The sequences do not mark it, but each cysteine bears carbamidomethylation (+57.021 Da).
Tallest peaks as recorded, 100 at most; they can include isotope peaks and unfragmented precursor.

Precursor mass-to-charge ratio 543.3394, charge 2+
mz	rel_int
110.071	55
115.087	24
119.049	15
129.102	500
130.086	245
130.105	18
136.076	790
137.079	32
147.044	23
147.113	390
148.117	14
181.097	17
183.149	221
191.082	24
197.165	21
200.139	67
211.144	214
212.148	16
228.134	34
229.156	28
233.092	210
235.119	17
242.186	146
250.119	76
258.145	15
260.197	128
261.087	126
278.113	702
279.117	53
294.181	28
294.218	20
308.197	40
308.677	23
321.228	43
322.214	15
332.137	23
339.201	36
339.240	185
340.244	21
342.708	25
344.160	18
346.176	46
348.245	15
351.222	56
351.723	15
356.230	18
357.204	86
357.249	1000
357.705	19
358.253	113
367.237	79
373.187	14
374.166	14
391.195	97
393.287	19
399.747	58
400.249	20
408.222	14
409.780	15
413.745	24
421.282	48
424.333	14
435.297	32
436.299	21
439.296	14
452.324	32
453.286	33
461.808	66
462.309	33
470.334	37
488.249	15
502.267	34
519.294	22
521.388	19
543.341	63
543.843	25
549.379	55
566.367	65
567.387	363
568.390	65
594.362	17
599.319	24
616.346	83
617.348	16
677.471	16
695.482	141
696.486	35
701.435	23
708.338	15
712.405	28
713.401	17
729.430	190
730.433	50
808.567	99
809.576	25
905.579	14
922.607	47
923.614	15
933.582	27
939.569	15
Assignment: YNLKPIPLK (0.99)
Chemical formula: C53H88N12O12; Theoretical neutral mass: 1084.6645 Da; Precursor error: -0.2 ppm; Explained intensity: 83%; Bond coverage: 8 of 8; Precursor neutral mass: 1084.664 Da; Residues whose order the peaks leave open: none
Fragment matches:
y1-H2O 129.10
y1-NH3 130.09
y1-H2O 13C 130.11
Imm-Y 136.08
Imm-Y 13C 137.08
y1 147.11
y1 13C 148.12
internal PI-CO 183.15
internal NL-CO 200.14
internal PI 211.14
internal PI 13C 212.15
internal NL 228.13
y2-H2O 242.19
a2 250.12
y2 260.20
b2-NH3 261.09
b2 278.11
b2 13C 279.12
internal PIP 308.20
b5^2 308.68
y3-H2O 339.24
y3-H2O 13C 340.24
y6^2 348.25
internal NLK 356.23
y3 357.25
y3 13C 358.25
b3-H2O 373.19
b3 391.20
b7^2 413.75
internal PIPL 421.28
y4-H2O 452.32
internal NLKP 453.29
y8^2 461.81
y8^2 13C 462.31
y4 470.33
b4-NH3 502.27
b4 519.29
parent^2 543.34
parent^2 13C 543.84
y5 567.39
y5 13C 568.39
b5-NH3 599.32
b5 616.35
b5 13C 617.35
y6 695.48
y6 13C 696.49
a6 701.44
b6-NH3 712.41
b6 729.43
b6 13C 730.43
y7 808.57
y7 13C 809.58
y8-NH3 905.58
y8 922.61
y8 13C 923.61
b8 939.57

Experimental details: Conditions of this sample: run type: standard. Fragmentation used: HCD. No biological sample was used; the peptides were synthesised.